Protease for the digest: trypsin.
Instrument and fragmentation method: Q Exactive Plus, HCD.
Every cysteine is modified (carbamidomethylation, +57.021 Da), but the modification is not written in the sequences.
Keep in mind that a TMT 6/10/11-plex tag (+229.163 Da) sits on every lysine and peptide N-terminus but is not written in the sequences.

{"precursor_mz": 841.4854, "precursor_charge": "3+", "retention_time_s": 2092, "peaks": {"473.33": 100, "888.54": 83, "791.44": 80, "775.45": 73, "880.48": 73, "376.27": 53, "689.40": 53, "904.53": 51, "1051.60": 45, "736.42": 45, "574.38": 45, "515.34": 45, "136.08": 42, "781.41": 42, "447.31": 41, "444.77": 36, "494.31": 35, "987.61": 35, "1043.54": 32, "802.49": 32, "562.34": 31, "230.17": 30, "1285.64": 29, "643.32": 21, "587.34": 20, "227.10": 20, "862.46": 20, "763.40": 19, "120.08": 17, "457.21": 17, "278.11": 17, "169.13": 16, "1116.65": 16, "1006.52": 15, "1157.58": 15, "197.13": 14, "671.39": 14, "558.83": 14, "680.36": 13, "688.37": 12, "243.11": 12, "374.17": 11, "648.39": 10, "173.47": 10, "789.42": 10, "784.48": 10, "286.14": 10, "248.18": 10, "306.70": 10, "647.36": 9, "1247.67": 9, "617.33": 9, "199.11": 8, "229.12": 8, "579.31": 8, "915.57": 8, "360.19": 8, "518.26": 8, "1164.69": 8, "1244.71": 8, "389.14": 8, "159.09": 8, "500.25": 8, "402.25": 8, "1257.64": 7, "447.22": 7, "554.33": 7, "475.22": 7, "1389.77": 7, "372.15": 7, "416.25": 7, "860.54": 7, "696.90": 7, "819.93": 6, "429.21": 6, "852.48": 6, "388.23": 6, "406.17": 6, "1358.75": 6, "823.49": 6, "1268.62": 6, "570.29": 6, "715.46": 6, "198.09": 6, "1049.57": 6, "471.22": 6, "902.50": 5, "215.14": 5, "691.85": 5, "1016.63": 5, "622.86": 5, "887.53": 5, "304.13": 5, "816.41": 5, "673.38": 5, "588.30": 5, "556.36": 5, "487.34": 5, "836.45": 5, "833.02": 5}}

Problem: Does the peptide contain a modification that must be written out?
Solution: None.

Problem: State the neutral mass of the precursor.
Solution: The neutral mass is 2521.434 Da, from (m/z − 1.00728) × 3.

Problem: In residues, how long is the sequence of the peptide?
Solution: The peptide has 19 residues.

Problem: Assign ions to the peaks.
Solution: 376.27 -> y1+, 447.31 -> y2+, 562.34 -> y3+, 791.44 -> y5+, 904.53 -> y6+, 1051.60 -> y7+, 1164.69 -> y8+, 402.25 -> b2+, 515.34 -> b3+, 775.45 -> b5+, 888.54 -> b6+, 987.61 -> b7+, 1116.65 -> b8+, 1244.71 -> b10+, 1358.75 -> b11+, 673.38 -> y4-NH3+, 487.34 -> a3+, 860.54 -> a6+, 243.11 -> internal-GAN, 286.14 -> internal-VEG, 372.15 -> internal-EGAN, 120.08 -> immonium F, 136.08 -> immonium Y, 230.17 -> cleaved tag

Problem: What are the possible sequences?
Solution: ATIPYIVEGANLFITQDAK
How sure: strong, 90%